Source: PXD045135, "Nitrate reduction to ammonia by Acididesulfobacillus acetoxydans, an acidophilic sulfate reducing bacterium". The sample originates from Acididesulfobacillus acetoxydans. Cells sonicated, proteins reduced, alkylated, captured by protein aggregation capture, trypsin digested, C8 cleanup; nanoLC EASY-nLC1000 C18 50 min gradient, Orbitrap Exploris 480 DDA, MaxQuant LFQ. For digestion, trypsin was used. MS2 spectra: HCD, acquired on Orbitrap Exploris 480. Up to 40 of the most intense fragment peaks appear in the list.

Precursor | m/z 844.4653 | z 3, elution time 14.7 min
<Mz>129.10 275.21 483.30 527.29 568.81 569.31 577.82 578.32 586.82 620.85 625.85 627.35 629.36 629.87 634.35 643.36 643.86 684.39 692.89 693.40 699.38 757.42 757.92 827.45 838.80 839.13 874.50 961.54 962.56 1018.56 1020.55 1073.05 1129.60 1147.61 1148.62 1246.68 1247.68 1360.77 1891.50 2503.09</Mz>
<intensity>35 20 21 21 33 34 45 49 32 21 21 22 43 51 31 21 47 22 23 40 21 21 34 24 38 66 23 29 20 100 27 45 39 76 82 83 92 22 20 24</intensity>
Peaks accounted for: y1-H2O = 129.10, y2 = 275.21, b4 = 483.30, b9-H2O++ = 527.29, b10-H2O++ = 577.82, b10-NH3++ = 578.32, b10++ = 586.82, b11-H2O++ = 634.35, b11++ = 643.36, b12-NH3++ = 684.39, b12++ = 692.89, b13++ = 757.42, b13++ M+1 = 757.92, p-NH3+++ = 838.80, p-NH3+++ M+1 = 839.13, y8 = 874.50, y9 = 961.54, y10 = 1018.56, y11-H2O = 1129.60, y11 = 1147.61, y11 M+1 = 1148.62, y12 = 1246.68, y12 M+1 = 1247.68
ID: QVRVTKEETTIVEGSGQTAEIKK
P(correct): 0.90
Modifications: none; Elemental formula: C107H187N31O39; Precursor mass error: +5.5 ppm; Matched intensity: 66%; Backbone bonds with an ion: 8 of 22; Stretches of unproven order: Q1-V4, T5-T10, G16-I21